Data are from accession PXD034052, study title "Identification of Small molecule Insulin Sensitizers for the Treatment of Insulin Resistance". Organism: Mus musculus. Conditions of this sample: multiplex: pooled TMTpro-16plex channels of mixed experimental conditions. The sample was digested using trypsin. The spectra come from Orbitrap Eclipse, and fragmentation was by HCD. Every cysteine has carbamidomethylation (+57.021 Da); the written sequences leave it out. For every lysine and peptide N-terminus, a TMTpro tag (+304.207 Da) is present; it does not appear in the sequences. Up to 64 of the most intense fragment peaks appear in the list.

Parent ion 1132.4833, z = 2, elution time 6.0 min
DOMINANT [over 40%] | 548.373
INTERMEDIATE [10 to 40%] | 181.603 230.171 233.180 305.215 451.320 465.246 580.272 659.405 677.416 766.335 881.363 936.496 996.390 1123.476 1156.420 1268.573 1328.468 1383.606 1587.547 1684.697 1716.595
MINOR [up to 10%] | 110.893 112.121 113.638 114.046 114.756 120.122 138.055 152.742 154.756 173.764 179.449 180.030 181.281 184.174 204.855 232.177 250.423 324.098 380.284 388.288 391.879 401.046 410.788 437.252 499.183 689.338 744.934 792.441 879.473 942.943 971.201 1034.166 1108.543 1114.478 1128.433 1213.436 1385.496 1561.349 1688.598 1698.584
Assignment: CDGEDDCGDGSDEPK
Estimated confidence: very strong
Modified residues: only the fixed ones
Chemical formula: C76[13C]14H140N20[15N]4O39S2
Calculated monoisotopic mass: 2262.9502 Da
Explained intensity: 74%
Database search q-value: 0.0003
Precursor neutral mass: 2262.952 Da
Order not fixed by the main ion series: G3-E4
Ion assignments:
ion	m/z
y(1)	451.320
y(2)	548.373
y(3)	677.416
y(4)	792.441
y(5)	879.473
y(6)	936.496
y(8)	1108.543
y(9)	1268.573
y(10)	1383.606
y(13)	1684.697
b(1)	465.246
b(2)	580.272
b(4)	766.335
b(5)	881.363
b(6)	996.390
b(7)	1156.420
b(8)	1213.436
b(9)	1328.468
b(10)	1385.496
b(12)	1587.547
b(13)	1716.595
y(3)-H2O	659.405
b(13)-H2O	1698.584
a(1)	437.252
a(7)	1128.433
a(13)	1688.598
precursor-H2O^2	1123.476
cleaved tag	305.215